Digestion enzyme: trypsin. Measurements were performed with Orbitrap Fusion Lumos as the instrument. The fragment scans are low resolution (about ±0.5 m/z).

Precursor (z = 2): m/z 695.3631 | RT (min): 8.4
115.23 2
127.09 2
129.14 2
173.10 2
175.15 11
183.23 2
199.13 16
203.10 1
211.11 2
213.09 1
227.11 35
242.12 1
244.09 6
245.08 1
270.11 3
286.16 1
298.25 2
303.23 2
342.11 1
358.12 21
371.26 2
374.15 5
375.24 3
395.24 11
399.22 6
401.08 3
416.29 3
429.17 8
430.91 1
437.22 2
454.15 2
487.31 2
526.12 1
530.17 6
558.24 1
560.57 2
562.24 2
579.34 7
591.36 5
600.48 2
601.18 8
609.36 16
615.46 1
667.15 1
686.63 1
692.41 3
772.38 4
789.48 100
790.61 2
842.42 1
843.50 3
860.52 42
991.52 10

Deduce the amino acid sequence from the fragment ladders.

Neutral precursor mass: 1388.712 Da, from m/z 695.3631 at charge 2+.

For the y series, read from the C-terminus and start from water plus a proton (19.018):
y1 175.15: +156.13 = R
y2 303.23: +128.08 = K/Q
y3 416.29: +113.06 = L/I
y4 579.34: +163.05 = Y
y5 692.41: +113.07 = L/I
y6 789.48: +97.07 = P
y7 860.52: +71.04 = A
y8 991.52: +131.00 = M
Last y ion to MH+: 398.20 = a stretch of undetermined residues

b ions in order from the N-terminus, measured from a proton (1.007):
b? 270.11: +269.10 = possibly L/I + R (order not shown)
b? 530.17: +260.06 = possibly E + M, or F + L/I, or L/I + M(+15.99), or P + Y (order not shown)
b? 601.18: +71.01 = A

Given the precursor mass, the b ion at 270.11 and the y ion at 991.52 break bonds that are 129.10 apart: E

Together the steps give [gap 269.10]EMAPLYL(K/Q)R, with each open stretch written as its mass. Each L may be isoleucine.

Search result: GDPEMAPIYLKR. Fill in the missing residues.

GDP accounts for the 269.10 gap (calc. 269.101).
Whole peptide: calculated 1388.712 Da, measured 1388.712.

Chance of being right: 99%
Assigned peaks: 789.48 = y6+, 860.52 = y7+, 609.36 = y10++, 175.15 = y1+, 395.24 = y6++, 991.52 = y8+, 601.18 = b6+, 579.34 = y4+, 530.17 = b5+, 772.38 = y6-NH3+, 416.29 = y3+, 270.11 = b3+, 692.41 = y5+, 843.50 = y7-NH3+, 790.61 = y6+ isotope, 303.23 = y2+, 562.24 = y4-NH3+